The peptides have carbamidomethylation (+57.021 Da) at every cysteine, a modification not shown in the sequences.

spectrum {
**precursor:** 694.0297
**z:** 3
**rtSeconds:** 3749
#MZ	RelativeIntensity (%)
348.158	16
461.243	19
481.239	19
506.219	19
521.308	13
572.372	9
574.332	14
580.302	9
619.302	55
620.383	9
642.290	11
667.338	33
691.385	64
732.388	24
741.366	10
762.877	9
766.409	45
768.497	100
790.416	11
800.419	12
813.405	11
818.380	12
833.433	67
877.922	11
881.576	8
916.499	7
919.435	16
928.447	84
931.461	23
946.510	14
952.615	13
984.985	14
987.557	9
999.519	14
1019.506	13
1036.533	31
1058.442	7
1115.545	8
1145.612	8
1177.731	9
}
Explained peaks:
mz,ion
481.239,y4
580.302,y5 +V
667.338,y6 +S
766.409,y7 +V
1036.533,y10 +GNV
348.158,b3 +SM(+15.99)L
461.243,b4 +I
574.332,b5 +I
800.419,b7 +PE
931.461,b8 +M
1019.506,y10-NH3
642.290,PEMIGN internal
Peptide: SM(+15.99)LIIPEMIGNVVSVYNGK [0.99]
PTMs: oxidation on M2
Cleavages seen: 10 of 18
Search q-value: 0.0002
Protein: 40S ribosomal protein S15 (PPAR00522_LOCUS2500, A0A7S0UPX5)
Observed mass: 2079.067 Da
Residues whose order the peaks leave open: S1-L3, P6-E7, G10-V12, Y16-K19
Apparently also in the isolation window: VLPPALAAVAPQAIPVALAGLK/3 at m/z 694.10, with y6 572.372, y8 768.497, y9 881.576, y10 952.615, y12 1177.731

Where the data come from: The biological source of the sample is Polytomella sp. SAG 198.80. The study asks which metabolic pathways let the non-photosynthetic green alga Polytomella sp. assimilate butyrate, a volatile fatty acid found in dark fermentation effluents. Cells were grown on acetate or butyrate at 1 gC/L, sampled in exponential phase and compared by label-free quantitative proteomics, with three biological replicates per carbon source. Sample details: strain: SAG 198.80; material: cells; medium: HAP medium with acetate (1 gC/L); time: exponential growth phase. Peptides were generated by digestion with trypsin. Instrument used: Q Exactive HF.